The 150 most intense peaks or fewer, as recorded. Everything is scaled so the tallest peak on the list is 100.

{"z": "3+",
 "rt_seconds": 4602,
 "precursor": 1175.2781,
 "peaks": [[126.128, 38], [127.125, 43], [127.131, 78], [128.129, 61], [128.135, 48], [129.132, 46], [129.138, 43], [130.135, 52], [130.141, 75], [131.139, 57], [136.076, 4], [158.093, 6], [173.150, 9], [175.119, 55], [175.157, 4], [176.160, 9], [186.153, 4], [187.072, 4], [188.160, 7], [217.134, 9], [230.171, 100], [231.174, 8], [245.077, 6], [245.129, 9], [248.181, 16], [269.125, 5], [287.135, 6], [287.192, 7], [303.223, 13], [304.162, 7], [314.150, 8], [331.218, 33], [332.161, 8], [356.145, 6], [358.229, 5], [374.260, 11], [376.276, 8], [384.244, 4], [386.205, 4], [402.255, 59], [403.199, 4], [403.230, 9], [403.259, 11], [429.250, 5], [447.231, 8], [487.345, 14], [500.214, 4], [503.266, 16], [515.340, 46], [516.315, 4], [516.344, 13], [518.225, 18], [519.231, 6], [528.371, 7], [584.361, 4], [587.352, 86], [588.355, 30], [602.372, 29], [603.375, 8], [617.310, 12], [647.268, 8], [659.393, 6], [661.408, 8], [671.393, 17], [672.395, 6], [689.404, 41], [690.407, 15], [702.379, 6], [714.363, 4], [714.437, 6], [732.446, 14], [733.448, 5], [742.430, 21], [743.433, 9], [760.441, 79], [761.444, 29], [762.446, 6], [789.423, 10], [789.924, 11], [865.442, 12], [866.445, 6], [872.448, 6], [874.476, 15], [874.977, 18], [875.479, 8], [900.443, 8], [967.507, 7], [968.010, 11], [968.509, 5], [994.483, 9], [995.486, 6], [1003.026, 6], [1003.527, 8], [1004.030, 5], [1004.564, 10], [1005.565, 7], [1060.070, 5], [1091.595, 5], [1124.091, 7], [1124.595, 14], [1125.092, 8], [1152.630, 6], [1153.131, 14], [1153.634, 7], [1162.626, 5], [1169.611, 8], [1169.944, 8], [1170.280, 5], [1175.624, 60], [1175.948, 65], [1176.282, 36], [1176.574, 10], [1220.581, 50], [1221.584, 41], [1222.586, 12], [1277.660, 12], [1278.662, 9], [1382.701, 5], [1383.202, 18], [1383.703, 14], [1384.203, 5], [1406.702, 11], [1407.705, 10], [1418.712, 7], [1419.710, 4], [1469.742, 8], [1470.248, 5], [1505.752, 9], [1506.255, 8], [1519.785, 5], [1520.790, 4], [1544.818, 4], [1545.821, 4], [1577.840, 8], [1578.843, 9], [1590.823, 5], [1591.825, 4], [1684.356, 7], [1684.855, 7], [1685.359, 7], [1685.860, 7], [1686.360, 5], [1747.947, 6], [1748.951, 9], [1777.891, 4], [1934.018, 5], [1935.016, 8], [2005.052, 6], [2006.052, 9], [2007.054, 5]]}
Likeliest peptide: [+229.1629]-TAISSAPFSADEIAGEGIK[+229.1629]PEEYDAIVER (confidence 99%)
Mods: a TMT 6/10/11-plex tag on the N-terminus and a TMT 6/10/11-plex tag on K19 | Monoisotopic mass: 3522.8136 Da | Explained intensity: 81% | Backbone bonds with an ion: 24 of 28 | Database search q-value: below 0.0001 | Species: Synechococcus elongatus | Residues whose order the peaks leave open: P7-F8, G15-E16, G17-I18, P20-E21
Assigned peaks: tag ion = 230.171, y_5 = 587.352, b_6 = 760.441, reporter = 127.131, reporter = 130.141, reporter = 128.129, b_2 = 402.255, reporter = 131.139, y_1 = 175.119, reporter = 130.135, y_10 = 1220.581, reporter = 128.135, b_3 = 515.340, reporter = 129.132, reporter = 129.138, reporter = 127.125, y_10 isotope = 1221.584, b_5 = 689.404, reporter = 126.128, b_1 = 331.218, y_5 isotope = 588.355, b_6 isotope = 761.444, b_4 = 602.372, b_6-H2O = 742.430, PFSAD internal = 518.225, y_13++ isotope = 874.977, b_5-H2O = 671.393, y_13++ = 874.476, b_5 isotope = 690.407, b_19++ isotope = 1153.131, y_18++ isotope = 1124.595, a_6 = 732.446, a_3 = 487.345, b_3 isotope = 516.344, a_1 = 303.223, y_10 2nd isotope = 1222.586, b_11 = 1277.660, y_7 = 865.442, a_2 = 374.260, b_12 = 1406.702, b_2 isotope = 403.259, y_11++ isotope = 789.924, y_15++ isotope = 968.010, y_11++ = 789.423, b_12 isotope = 1407.705, b_8 = 1004.564, b_6-H2O isotope = 743.433, b_11 isotope = 1278.662, y_3 = 403.230, y_8 = 994.483, y_13 isotope = 1748.951, y_11 isotope = 1578.843, y_16 isotope = 2006.052, PF internal = 245.129, PF-CO internal = 217.134, y_16++ isotope = 1003.527, PFS-H2O internal = 314.150, tag ion isotope = 231.174, a_5 = 661.408, b_4 isotope = 603.375, PFSADE internal = 647.268, PFS internal = 332.161, prec-NH3+++ = 1169.611, prec-NH3+++ isotope = 1169.944, y_13++ 2nd isotope = 875.479, y_15 isotope = 1935.016, y_18++ 2nd isotope = 1125.092, y_11 = 1577.840, y_18++ = 1124.091, y_2 = 304.162, b_19++ 2nd isotope = 1153.634, b_8 isotope = 1005.565, y_15++ = 967.507, GIK[+229.1629] internal = 528.371, y_13 = 1747.947, y_16++ = 1003.026, b_6 2nd isotope = 762.446, y_7 isotope = 866.445, y_2-NH3 = 287.135, y_1-NH3 = 158.093, b_5-H2O isotope = 672.395, b_19++ = 1152.630, PFSAD internal isotope = 519.231, PEE internal = 356.145, y_6 = 702.379, y_16 = 2005.052, y_8 isotope = 995.486, DE internal = 245.077, b_13 = 1519.785, y_23++ = 1382.701, a_6 isotope = 733.448, y_15 = 1934.018, y_15++ 2nd isotope = 968.509, b_9 = 1091.595, prec-NH3+++ 2nd isotope = 1170.280, y_16++ 2nd isotope = 1004.030, b_10 = 1162.626, y_16 2nd isotope = 2007.054, b_14 = 1590.823, b_14 isotope = 1591.825, b_13 isotope = 1520.790, y_3-NH3 = 386.205, b_2-H2O = 384.244, b_4-H2O = 584.361, y_4 = 516.315, AD internal = 187.072, SAPF internal = 403.199, Imm-Y = 136.076

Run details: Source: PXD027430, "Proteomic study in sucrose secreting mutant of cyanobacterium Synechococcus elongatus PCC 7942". Biological source: Synechococcus elongatus PCC 7942 = FACHB-805. Proteolysis: trypsin. Data acquired on Q Exactive HF.